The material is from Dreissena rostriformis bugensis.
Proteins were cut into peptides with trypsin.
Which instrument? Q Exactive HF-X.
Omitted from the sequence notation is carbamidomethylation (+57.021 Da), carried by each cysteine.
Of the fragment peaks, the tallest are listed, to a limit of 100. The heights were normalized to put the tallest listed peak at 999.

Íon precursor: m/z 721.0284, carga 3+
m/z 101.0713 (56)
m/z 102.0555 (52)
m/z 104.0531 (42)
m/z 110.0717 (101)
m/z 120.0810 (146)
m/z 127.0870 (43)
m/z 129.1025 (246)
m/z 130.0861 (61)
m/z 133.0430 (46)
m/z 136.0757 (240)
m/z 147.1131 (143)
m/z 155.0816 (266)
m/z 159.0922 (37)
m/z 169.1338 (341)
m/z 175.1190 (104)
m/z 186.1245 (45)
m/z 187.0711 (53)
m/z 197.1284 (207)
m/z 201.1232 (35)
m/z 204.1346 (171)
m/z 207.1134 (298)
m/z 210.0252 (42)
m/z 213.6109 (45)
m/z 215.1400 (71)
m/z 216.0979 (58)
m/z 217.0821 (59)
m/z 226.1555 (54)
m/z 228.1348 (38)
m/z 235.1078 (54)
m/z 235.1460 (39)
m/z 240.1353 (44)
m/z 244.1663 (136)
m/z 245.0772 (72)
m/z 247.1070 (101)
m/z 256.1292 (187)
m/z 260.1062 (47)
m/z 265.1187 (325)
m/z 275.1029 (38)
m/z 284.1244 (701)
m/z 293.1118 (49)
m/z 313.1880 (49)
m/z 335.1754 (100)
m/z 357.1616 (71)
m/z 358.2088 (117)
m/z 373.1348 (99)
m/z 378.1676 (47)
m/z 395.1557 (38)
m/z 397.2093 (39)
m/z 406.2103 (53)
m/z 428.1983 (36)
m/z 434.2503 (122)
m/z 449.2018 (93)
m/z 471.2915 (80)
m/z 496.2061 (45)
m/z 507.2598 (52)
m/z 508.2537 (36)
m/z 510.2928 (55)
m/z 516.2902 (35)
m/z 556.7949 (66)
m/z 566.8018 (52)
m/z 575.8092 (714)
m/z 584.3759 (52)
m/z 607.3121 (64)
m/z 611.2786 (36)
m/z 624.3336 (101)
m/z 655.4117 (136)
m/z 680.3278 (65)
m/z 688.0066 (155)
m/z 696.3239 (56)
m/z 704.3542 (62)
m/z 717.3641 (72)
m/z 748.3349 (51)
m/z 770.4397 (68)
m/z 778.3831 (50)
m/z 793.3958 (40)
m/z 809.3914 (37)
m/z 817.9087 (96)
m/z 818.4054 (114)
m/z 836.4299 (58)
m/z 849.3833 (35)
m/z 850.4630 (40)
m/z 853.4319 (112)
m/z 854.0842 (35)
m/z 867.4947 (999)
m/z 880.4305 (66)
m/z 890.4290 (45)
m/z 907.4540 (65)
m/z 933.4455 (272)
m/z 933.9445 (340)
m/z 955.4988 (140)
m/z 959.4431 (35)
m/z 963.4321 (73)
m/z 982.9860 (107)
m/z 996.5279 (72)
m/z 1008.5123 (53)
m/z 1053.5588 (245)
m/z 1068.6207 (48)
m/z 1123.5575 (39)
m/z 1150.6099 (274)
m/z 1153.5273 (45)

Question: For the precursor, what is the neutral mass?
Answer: Subtract 1.00728 from the m/z and multiply the result by 3: 2160.063 Da.

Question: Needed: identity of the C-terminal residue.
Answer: That is lysine (K).

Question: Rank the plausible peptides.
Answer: VPVCASCGGPIRGPFVTAMGK, near certain, 99%

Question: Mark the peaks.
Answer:
- 169.1338: a2
- 933.9445: y18++ isotope
- 933.4455: y18++
- 129.1025: y1-H2O
- 197.1284: b2
- 204.1346: y2
- 688.0066: y20+++
- 120.0810: imm(F)
- 147.1131: y1
- 818.4054: y16++ isotope
- 853.4319: y17++
- 982.9860: y19++
- 335.1754: y3
- 817.9087: y16++
- 130.0861: y1-NH3
- 406.2103: y4
- 507.2598: y5
- 778.3831: b15++
- 133.0430: imm(C(cam))
- 186.1245: y2-H2O
- 104.0531: imm(M)
- 809.3914: y16-NH3++
Likely also present: EYPGEPDALLNPK, 2+, precursor 721.86. Ions: y2 244.1663, b2 293.1118, y3 358.2088, y4 471.2915, y5 584.3759, y6 655.4117, y7 770.4397, y8 867.4947, y10 1053.5588, y11 1150.6099